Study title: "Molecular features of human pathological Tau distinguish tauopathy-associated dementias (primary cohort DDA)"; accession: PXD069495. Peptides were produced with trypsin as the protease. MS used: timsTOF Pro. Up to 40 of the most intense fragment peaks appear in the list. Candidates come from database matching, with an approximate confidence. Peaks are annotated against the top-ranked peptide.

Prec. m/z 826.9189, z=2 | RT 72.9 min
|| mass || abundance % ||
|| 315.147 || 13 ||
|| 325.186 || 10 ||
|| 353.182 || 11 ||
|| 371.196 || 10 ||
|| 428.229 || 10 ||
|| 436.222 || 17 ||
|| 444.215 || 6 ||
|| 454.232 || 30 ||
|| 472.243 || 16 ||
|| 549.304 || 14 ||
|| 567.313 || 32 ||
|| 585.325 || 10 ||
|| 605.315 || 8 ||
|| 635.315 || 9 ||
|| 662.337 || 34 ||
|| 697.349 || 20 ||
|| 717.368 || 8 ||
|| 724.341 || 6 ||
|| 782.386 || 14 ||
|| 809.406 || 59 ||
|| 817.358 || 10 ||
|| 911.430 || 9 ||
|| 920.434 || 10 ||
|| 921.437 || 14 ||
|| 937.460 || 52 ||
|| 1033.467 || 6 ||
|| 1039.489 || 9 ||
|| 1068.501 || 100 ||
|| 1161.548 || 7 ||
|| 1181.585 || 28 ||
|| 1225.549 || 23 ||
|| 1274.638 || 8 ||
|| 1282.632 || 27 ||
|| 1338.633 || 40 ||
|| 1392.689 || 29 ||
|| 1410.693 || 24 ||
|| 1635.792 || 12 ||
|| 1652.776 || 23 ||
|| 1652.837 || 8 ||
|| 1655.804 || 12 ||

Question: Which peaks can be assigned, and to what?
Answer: y5+ (605.32), y6+ (662.34), y7+ (809.41), y8+ (937.46), y9+ (1068.50), y10+ (1181.59), y11+ (1282.63), y12+ (1410.69), b3+ (371.20), b4+ (472.24), b5+ (585.33), y8-NH3+ (920.43), y12-H2O+ (1392.69), y12-NH3++ (697.35), b3-H2O+ (353.18), b4-H2O+ (454.23), b5-H2O+ (567.31)

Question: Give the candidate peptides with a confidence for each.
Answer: EIQTLMQFGDTEIK
Conf.: secure, 99%
Probable second peptide in the scan: WQIGEQEFEALM(ox)R/2 at m/z 826.89, with b2+ (315.15), b3+ (428.23), y5+ (635.32), y6+ (782.39), y7+ (911.43), y8+ (1039.49), y10+ (1225.55), y11+ (1338.63)